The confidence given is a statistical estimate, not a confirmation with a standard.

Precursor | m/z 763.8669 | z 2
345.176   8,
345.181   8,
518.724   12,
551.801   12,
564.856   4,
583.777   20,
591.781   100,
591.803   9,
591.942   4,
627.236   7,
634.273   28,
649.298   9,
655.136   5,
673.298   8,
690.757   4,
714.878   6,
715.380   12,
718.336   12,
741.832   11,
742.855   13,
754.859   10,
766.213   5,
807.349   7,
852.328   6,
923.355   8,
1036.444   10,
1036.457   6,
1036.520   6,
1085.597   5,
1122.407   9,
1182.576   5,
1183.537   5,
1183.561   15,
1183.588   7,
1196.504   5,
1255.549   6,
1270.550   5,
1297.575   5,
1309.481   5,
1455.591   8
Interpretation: TKDPPRY(ph)EEAIK - probable
Formula: C64H104N17O24P
Explained intensity: 42%
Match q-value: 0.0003
Protein match: Myocardin-related transcription factor B (MRTFB, Q9ULH7)
Position in protein: 868-879
Protein's organism: Homo sapiens
Observed mass: 1525.719 Da
Order not shown by the fragments: T1-K2, P4-E9, I11-K12
Peaks accounted for: b3 (345.176), y9^2 (591.781), b10^2 (634.273), y10^2 (649.298), precursor-98^2 (714.878), precursor-18^2 (754.859), internal PPRY(ph)EE (852.328), y9 (1182.576), b9 (1196.504), y10 (1297.575)

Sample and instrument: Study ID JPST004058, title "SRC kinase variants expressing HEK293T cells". The sample comes from Homo sapiens. HEK293T cells expressing GFP-fused SRC kinase domain variants were compared with GFP-only control cells. Phosphopeptides were enriched and analysed by phosphoproteomics to study the effects of the variants. Experimental condition: strain: HEK293T; material: cell lysate; extract: TiO2 phosphopeptide enrichment. Enzymatic digestion was performed using trypsin.